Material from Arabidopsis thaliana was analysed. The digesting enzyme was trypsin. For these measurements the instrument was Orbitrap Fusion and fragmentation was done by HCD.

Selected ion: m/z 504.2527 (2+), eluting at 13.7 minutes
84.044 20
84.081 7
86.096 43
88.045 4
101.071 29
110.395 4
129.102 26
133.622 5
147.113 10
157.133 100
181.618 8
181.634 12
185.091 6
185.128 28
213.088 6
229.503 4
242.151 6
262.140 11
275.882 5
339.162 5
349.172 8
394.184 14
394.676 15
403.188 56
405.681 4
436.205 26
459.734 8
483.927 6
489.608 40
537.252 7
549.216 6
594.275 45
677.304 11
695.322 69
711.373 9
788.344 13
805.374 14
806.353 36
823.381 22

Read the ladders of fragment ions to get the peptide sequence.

The 2+ precursor ion, m/z 504.2527, has neutral mass 1006.491 Da.

Reading from the C-terminal end, the y series starts at water plus a proton (19.018):
y1 147.113: +128.095 = K
y2 262.140: +115.027 = D
y3 349.172: +87.032 = S
y4 436.205: +87.033 = S
y5 537.252: +101.047 = T
y6 594.275: +57.023 = G
y7 695.322: +101.047 = T
y8 823.381: +128.059 = Q
Intact peptide (MH+) less the final y ion: 184.12 = possibly A + L/I

These singly charged ions give only part of the sequence: <184.12>QTGTSSDK.

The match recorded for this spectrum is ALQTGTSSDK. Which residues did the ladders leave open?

AL accounts for the 184.12 gap (calc. 184.121).
The whole peptide comes to 1006.493 Da, against 1006.491 measured.

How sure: near certain, 99%
Peaks accounted for:
- 147.113: y1+
- 262.140: y2+
- 349.172: y3+
- 436.205: y4+
- 537.252: y5+
- 594.275: y6+
- 695.322: y7+
- 823.381: y8+
- 185.128: b2+
- 129.102: y1-H2O+
- 339.162: y7-H2O++
- 805.374: y8-H2O+
- 806.353: y8-NH3+
- 403.188: y8-H2O++
- 459.734: y9-H2O++
- 157.133: a2+
- 242.151: internal LQ
- 84.044: imm. Q-NH3
- 84.081: imm. K-NH3
- 86.096: imm. L/I
- 101.071: imm. Q